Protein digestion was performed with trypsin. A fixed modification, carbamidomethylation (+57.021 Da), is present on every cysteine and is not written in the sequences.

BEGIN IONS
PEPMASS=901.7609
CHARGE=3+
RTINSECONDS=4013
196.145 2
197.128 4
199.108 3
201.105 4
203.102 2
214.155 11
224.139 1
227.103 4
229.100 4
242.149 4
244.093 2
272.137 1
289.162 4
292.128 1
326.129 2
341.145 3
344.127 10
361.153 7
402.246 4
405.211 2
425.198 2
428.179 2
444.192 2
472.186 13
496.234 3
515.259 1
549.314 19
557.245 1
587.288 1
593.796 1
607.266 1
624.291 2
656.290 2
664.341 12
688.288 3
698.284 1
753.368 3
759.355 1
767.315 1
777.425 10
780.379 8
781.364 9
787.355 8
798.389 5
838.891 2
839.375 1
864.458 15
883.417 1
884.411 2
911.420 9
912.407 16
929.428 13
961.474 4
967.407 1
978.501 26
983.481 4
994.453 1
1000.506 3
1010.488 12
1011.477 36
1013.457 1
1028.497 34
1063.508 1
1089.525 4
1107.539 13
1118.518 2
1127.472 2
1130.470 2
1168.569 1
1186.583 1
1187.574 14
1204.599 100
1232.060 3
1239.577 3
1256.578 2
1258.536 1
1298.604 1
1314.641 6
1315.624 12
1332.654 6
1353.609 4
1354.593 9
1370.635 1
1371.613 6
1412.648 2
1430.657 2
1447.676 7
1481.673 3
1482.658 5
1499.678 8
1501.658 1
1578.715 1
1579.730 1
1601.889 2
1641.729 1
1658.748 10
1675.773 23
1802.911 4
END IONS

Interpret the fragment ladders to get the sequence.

The precursor's neutral mass is 2702.261 Da, given m/z 901.7609 and charge 3+.

For the y series, read from the C-terminus and start from water plus a proton (19.018):
y2 289.162: +270.144 = tentatively N + R, order unknown
y3 402.246: +113.084 = L/I
y4 549.314: +147.068 = F
y5 664.341: +115.027 = D
y6 777.425: +113.084 = L/I
y7 864.458: +87.033 = S
y8 978.501: +114.043 = N
y9 1107.539: +129.038 = E
y10 1204.599: +97.060 = P
y11 1332.654: +128.055 = Q
y12 1447.676: +115.022 = D
y13 1578.715: +131.039 = M
y14 1675.773: +97.058 = P
Spacing between the final y ion and MH+: 1027.50 = a gap, left open

b ions: N-terminus first, starting mass one proton (1.007):
b2 242.149: +241.142 = tentatively L/I + Q, order unknown
b3 405.211: +163.062 = Y
b? 798.389: +393.178 = a gap, left open
b? 929.428: +131.039 = M
b? 1028.497: +99.069 = V
b? 1371.613: +343.116 = a gap, left open
b? 1499.678: +128.065 = Q

Partial sequence: (241.142 Da)Y(393.178 Da)MVPMDQPENSLDFL(270.144 Da). L stands for leucine or isoleucine, which have the same mass.

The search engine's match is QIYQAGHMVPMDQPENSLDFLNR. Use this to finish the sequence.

241.142 Da is QI, whose residues add up to 241.143.
393.178 Da is QAGH, whose residues add up to 393.176.
270.144 Da is NR, whose residues add up to 270.144.
The peptide's calculated mass is 2702.258 Da.

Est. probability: 0.99
Annotation: 197.128 internal VP | 199.108 internal PE-CO | 201.105 internal PM-CO | 214.155 a2 | 224.139 b2-H2O | 227.103 internal PE | 229.100 internal PM | 242.149 b2 | 244.093 internal DQ | 272.137 y2-NH3 | 289.162 y2 | 292.128 internal YQ | 326.129 internal GHM | 341.145 internal DQP | 344.127 internal PMD | 402.246 y3 | 405.211 b3 | 425.198 internal GHMV | 428.179 internal PENS | 472.186 internal PMDQ | 515.259 b4-H2O | 549.314 y4 | 587.288 b5-NH3 | 593.796 y10-H2O²⁺ | 656.290 internal PENSLD | 664.341 y5 | 698.284 internal PMDQPE | 777.425 y6 | 780.379 b7-H2O | 781.364 b7-NH3 | 798.389 b7 | 864.458 y7 | 911.420 b8-H2O | 912.407 b8-NH3 | 929.428 b8 | 961.474 y8-NH3 | 978.501 y8 | 1000.506 a9 | 1010.488 b9-H2O | 1011.477 b9-NH3 | 1013.457 y17-NH3²⁺ | 1028.497 b9 | 1089.525 y9-H2O | 1107.539 y9 | 1186.583 y10-H2O | 1187.574 y10-NH3 | 1204.599 y10 | 1314.641 y11-H2O | 1315.624 y11-NH3 | 1332.654 y11 | 1353.609 b12-H2O | 1354.593 b12-NH3 | 1371.613 b12 | 1430.657 y12-NH3 | 1447.676 y12 | 1481.673 b13-H2O | 1482.658 b13-NH3 | 1499.678 b13 | 1578.715 y13 | 1579.730 y13+i | 1658.748 y14-NH3 | 1675.773 y14